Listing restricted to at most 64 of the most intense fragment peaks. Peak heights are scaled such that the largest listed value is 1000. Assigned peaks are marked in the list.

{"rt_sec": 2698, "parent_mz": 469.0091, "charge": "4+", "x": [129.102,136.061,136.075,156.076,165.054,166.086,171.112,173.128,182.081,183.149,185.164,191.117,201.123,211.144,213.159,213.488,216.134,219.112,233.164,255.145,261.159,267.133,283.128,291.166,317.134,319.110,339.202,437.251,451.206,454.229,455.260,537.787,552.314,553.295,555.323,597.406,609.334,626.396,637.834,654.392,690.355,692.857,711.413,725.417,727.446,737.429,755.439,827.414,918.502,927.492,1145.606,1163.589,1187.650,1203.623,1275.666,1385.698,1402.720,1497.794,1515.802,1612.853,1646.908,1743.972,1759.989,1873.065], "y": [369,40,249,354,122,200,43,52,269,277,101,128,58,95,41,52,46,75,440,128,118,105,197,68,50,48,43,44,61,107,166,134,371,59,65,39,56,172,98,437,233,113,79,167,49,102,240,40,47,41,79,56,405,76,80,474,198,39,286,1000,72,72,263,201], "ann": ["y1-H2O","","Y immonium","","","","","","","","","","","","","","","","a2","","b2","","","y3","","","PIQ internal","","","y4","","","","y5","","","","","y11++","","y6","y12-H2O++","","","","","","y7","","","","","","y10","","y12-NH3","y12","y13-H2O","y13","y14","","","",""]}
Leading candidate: LFPIQAKTFHHVYSGK
Match probability: 0.99
Competing matches: none
Modifications: none
Molecular formula: C90H133N23O21
Calculated mass: 1872.0046 Da
Mass error: +1.4 ppm
Share of listed intensity explained: 40%
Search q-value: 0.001
Measured neutral mass: 1872.007 Da
Residues whose order the peaks leave open: L1-F2, K7-F9, S14-K16

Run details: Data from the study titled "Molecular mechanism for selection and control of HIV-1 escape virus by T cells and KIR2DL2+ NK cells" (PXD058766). The study covers Homo sapiens and Human immunodeficiency virus 1. Sample conditions: strain: CD4.221-C*12:02; material: B lymphoblastoid cells; treatment: HIV-1 NL4-3 infection; genotype: virus wild type; time: 3 days post infection; extract: HLA class I peptides (W6/32 immunoprecipitation); fraction: odd fraction pool. Proteolytic digestion was not part of the sample preparation. Instrument | Q Exactive HF.